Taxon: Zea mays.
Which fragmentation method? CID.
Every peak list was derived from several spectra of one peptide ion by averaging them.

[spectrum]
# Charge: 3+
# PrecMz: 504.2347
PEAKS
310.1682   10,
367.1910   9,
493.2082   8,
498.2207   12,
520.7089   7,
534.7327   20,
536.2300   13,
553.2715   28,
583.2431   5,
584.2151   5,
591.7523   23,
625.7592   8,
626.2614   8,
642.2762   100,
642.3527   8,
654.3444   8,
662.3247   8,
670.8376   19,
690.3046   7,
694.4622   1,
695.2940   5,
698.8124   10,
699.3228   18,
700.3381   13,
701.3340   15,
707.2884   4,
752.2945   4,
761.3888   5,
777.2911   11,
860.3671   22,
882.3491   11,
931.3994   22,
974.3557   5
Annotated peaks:
310.1682	y2
367.1910	y3
498.2207	parent-H2O³⁺
534.7327	y8²⁺
536.2300	y4-NH3
553.2715	y4
583.2431	y9-NH3²⁺
591.7523	y9²⁺
642.2762	y10²⁺
690.3046	y11-NH3²⁺
698.8124	y11²⁺
700.3381	y5
860.3671	y6
931.3994	y7
Peptide matches:
* NLTNHAC(cam)FWGYK 99%
Explained intensity: 65%